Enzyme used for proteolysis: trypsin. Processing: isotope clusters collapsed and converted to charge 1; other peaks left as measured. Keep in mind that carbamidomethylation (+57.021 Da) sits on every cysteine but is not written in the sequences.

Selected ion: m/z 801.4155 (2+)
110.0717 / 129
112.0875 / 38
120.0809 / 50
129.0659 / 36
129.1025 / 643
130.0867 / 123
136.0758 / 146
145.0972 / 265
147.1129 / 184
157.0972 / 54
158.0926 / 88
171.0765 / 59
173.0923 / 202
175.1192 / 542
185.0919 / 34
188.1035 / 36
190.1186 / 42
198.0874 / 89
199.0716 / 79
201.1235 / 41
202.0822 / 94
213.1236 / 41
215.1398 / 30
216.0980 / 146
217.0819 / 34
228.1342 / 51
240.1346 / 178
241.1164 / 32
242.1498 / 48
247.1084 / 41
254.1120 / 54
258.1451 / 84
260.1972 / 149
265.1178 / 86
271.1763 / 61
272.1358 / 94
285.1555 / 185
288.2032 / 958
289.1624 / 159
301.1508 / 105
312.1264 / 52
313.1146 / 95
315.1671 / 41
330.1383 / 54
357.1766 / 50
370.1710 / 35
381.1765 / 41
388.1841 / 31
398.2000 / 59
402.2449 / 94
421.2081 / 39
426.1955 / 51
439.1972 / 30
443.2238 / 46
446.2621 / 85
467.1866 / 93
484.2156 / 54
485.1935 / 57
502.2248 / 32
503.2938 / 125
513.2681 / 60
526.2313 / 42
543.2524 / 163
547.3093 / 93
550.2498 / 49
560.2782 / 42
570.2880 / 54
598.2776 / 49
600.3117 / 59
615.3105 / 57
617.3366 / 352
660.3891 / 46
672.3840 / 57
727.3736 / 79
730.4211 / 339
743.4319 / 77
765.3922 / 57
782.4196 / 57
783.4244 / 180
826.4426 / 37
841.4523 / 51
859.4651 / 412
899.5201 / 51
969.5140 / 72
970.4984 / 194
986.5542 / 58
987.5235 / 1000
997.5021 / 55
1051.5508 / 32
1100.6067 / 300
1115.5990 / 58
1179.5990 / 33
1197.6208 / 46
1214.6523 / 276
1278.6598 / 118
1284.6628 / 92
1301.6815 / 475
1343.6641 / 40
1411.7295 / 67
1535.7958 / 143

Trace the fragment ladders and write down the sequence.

Precursor m/z 801.4155 at 2+ works out to 1600.816 Da neutral mass.

y series | from C-terminus | start H2O + H+ (19.018):
y1 175.1192: +156.1014 = R
y2 289.1624: +114.0432 = N
y3 402.2449: +113.0825 = L/I
y4 503.2938: +101.0489 = T
y5 617.3366: +114.0428 = N
y6 730.4211: +113.0845 = L/I
y7 859.4651: +129.0440 = E
y8 987.5235: +128.0584 = Q
y9 1100.6067: +113.0832 = L/I
y10 1214.6523: +114.0456 = N
y11 1301.6815: +87.0292 = S
MH+ exceeds the last y ion by 300.14, corresponding to perhaps H + Y, or N + W (order unknown)

b ions read from the N-terminal end; the starting point is a proton (1.007):
b2 173.0923: +172.0850 = perhaps A + T (order unknown)
b3 301.1508: +128.0585 = Q
b4 388.1841: +87.0333 = S
b5 502.2248: +114.0407 = N
b6 615.3105: +113.0857 = L/I

Together the steps give [172.0850 Da]QSNLQELNTLNR, with each open stretch written as its mass. Each L may be isoleucine.

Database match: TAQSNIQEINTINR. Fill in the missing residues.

TA accounts for the 172.0850 gap (calc. 172.085).
The peptide's calculated mass is 1600.817 Da.

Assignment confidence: almost certain, 99%
Annotation:
112.09 immonium R-NH3
145.10 a2
158.09 y1-NH3
173.09 b2
175.12 y1
188.10 internal-QS-CO
198.09 internal-QS-H2O
202.08 internal-SN
215.14 internal-TI
216.10 internal-QS
228.13 internal-NI
242.15 internal-IQ
272.14 y2-NH3
289.16 y2
301.15 b3
315.17 internal-SNI
330.14 internal-QSN
357.18 internal-EIN
370.17 b4-H2O
388.18 b4
402.24 y3
443.22 internal-QSNI
484.22 b5-H2O
502.22 b5
503.29 y4
598.28 b6-NH3
600.31 y5-NH3
615.31 b6
617.34 y5
730.42 y6
841.45 y7-H2O
859.47 y7
969.51 y8-H2O
970.50 y8-NH3
987.52 y8
1100.61 y9
1197.62 y10-NH3
1214.65 y10
1284.66 y11-NH3
1301.68 y11
1411.73 y12-H2O